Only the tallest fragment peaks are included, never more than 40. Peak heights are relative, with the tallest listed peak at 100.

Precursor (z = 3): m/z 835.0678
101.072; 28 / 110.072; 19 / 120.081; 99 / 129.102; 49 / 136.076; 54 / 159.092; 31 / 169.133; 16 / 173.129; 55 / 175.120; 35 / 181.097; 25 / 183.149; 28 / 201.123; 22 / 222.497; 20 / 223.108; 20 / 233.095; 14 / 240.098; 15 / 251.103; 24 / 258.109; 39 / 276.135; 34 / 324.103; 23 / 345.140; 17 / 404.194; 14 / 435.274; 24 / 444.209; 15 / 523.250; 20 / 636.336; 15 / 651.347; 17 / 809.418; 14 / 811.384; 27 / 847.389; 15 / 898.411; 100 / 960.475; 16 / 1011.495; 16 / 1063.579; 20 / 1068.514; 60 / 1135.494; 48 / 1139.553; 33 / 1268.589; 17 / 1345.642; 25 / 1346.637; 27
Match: VSEQFQQLFQEAGISC(cam)TDFIR (firm)
Molecular formula: C110H167N29O36S
Precursor error: -1.3 ppm
Intensity explained: 61%
Bonds covered: 12 of 20
Source protein: Methionine--tRNA ligase, mitochondrial (MARS2, Q96GW9)
Residues: 117-137
Stretches of unproven order: V1-Q4, F5-Q7, F9-Q10, T17-D18, F19-I20
Fragment annotation:
imm(Q) 101.07
imm(F) 120.08
int(IS-CO) 173.13
y1 175.12
int(IS) 201.12
int(EQ-H2O) 240.10
int(EQ) 258.11
int(QF) 276.14
int(SEQ) 345.14
int(QFQ) 404.19
y3 435.27
b4 444.21
y5 651.35
y6 811.38
b7 847.39
y7 898.41
b8 960.48
y8 1011.50
y9 1068.51
y10 1139.55
y11 1268.59
b11-H2O 1346.64

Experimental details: The sample was prepared from Homo sapiens. Conditions of this sample: material: kidney tissue; method: LC-MS/MS, Q Exactive HF. The enzyme used for digestion was trypsin. Fragment ions were generated by HCD.